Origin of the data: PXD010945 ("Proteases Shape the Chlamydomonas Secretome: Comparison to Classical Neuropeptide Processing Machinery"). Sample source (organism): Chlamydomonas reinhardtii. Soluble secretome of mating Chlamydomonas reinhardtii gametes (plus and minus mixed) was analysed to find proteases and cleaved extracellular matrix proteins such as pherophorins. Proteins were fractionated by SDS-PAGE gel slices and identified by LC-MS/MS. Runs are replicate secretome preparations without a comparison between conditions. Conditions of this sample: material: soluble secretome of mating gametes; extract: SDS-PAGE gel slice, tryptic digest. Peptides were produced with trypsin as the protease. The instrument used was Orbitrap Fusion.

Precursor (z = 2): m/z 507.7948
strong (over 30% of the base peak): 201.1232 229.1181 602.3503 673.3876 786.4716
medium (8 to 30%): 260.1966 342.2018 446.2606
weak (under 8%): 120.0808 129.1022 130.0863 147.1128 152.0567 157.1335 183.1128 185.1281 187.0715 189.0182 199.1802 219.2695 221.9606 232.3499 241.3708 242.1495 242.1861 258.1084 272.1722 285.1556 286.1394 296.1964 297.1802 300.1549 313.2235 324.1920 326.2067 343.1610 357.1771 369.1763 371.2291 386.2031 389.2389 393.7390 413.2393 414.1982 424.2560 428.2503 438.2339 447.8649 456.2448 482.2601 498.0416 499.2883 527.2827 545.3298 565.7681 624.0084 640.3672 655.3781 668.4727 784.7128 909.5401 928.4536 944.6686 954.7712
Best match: DLLAGVGELK
P(correct): 0.99
Modifications: none
Precursor mass error: -0.7 ppm
Share of listed intensity explained: 87%
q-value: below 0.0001
Measured neutral mass: 1013.575 Da
Residues whose order the peaks leave open: D1-L2
Assigned peaks: 147.1128 [y1], 260.1966 [y2], 389.2389 [y3], 446.2606 [y4], 545.3298 [y5], 602.3503 [y6], 673.3876 [y7], 786.4716 [y8], 393.7390 [y8(2+)], 229.1181 [b2], 342.2018 [b3], 413.2393 [b4], 129.1022 [y1-H2O], 130.0863 [y1-NH3], 242.1861 [y2-H2O], 371.2291 [y3-H2O], 428.2503 [y4-H2O], 655.3781 [y7-H2O], 324.1920 [b3-H2O], 201.1232 [a2], 157.1335 [internal LA-CO], 185.1281 [internal LA], 187.0715 [internal GE], 242.1495 [internal LAG], 285.1556 [internal AGVG], 286.1394 [internal VGE], 300.1549 [internal GEL], 343.1610 [internal GVGE]